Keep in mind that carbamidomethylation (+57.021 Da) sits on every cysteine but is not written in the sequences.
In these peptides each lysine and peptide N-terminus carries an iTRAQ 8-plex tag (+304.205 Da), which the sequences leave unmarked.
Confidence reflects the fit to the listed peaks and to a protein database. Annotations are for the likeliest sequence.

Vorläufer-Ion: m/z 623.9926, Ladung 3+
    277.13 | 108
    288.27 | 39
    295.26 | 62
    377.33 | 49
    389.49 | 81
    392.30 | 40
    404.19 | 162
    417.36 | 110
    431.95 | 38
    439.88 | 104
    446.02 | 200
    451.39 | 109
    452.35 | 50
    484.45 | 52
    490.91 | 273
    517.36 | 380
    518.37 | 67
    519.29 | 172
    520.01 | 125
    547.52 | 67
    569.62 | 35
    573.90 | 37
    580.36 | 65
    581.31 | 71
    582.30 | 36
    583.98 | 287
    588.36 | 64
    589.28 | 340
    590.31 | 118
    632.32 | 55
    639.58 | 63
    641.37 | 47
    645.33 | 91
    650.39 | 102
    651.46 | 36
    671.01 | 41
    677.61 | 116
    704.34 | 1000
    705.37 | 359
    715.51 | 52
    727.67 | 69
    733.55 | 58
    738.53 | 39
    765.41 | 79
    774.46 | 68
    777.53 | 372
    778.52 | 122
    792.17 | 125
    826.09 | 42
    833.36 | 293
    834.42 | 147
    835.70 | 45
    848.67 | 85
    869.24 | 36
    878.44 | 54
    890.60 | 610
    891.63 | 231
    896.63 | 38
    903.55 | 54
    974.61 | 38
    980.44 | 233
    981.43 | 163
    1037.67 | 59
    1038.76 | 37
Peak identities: y2 +W[Oxidation]R 377.33 | y4 +PD 589.28 | y4 2+ 295.26 | y5 +D 704.34 | y6 +E 833.36 | y6 2+ 417.36 | y7 +F 980.44 | y7 2+ 490.91 | y10 2+ +PYI 677.61 | b1 +V 404.19 | b2 +L 517.36 | b4 +PY 777.53 | b4 2+ 389.49 | b5 +I 890.60 | b5 2+ 446.02 | b6 +F 1037.67 | b6 2+ 519.29 | b7 2+ +E 583.98 | b8 2+ +D 641.37 | b11 2+ +PDW[Oxidation] 848.67 | b2 isotope 518.37 | y4 isotope 590.31 | y5 isotope 705.37 | b4 isotope 778.52 | y6 isotope 834.42 | b5 isotope 891.63 | y7 isotope 981.43 | b6 isotope 1038.76
Peptide call: VLPYIFEDPDW[Oxidation]R (medium); else VLPYIFEDP[Oxidation]DWR (very low)
Localization is not certain.

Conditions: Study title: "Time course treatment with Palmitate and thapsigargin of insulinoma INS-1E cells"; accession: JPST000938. Organism of origin: Rattus rattus. Experimental condition: material: INS-1E insulinoma cells; strain: INS-1E. Proteins were subjected to digestion with trypsin. How were the spectra acquired? On LTQ Orbitrap Velos, using CID. Low-resolution MS/MS; allow 0.5 m/z on fragment masses.